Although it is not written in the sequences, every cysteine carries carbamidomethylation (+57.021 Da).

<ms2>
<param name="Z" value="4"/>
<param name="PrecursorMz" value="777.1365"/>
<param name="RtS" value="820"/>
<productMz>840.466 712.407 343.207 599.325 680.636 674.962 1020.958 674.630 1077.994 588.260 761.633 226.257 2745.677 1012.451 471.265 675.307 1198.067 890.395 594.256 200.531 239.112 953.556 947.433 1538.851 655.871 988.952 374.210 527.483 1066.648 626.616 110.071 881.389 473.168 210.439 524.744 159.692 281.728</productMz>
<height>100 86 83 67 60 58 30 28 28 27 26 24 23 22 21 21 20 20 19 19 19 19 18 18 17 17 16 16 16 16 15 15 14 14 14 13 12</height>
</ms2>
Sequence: QVTHPNYNSRTHDNDLM[Oxidation]LLQLQQPAR
Reliability: strong
Molecular formula: C131H209N43O43S | Theoretical neutral mass: 3104.5210 Da | Intensity explained: 50% | Observed mass: 3104.517 Da | Stretches of unproven order: Q1-D15, L16-M17, P24-R26
Peak annotations:
H immonium: 110.071
TH internal: 239.112
y3: 343.207
LM[Oxidation]L internal: 374.210
y4: 471.265
y5: 599.325
b17+++: 680.636
y6: 712.407
y7: 840.466
b15-H2O++: 881.389
b15++: 890.395
y8: 953.556

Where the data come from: The sample is from Homo sapiens. Synthetic kallikrein peptides and digested biological samples (seminal plasma, sweat) analysed on Q Exactive Plus; KLK4 immunoenrichment of seminal plasma. Protease: trypsin. Fragmentation was done with HCD.